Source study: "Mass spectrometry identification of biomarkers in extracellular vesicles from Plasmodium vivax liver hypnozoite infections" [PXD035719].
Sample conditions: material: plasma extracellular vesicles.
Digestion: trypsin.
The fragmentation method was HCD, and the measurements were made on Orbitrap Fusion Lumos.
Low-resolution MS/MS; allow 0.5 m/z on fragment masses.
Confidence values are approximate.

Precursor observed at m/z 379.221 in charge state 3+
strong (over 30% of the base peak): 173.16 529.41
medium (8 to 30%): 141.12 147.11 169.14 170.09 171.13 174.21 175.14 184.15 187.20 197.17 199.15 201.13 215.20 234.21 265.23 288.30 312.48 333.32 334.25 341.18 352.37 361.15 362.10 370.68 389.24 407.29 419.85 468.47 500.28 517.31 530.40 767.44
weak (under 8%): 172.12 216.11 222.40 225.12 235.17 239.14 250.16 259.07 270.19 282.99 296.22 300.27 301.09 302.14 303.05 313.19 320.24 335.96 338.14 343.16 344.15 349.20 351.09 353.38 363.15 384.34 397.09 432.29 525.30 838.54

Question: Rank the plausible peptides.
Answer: SLPATHPVVSK
Estimated confidence: 99%

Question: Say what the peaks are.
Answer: [(147.11, "y1"), (173.16, "a2"), (201.13, "b2"), (234.21, "y2"), (265.23, "y5++"), (270.19, "a3"), (333.32, "y3"), (384.34, "y7++"), (419.85, "y8++"), (432.29, "y4"), (468.47, "y9++"), (529.41, "y5"), (530.40, "y5 isotope"), (767.44, "y7"), (838.54, "y8")]

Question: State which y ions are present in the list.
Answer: y1, y2, y3, y4, y5, y7, y8 and y9.

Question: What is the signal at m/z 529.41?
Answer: You are looking at y5 at m/z 529.41, which corresponds to the last 5 residues (PVVSK), charge 1+.

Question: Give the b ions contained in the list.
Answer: b2.

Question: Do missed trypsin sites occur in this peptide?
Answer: Missed sites: 0.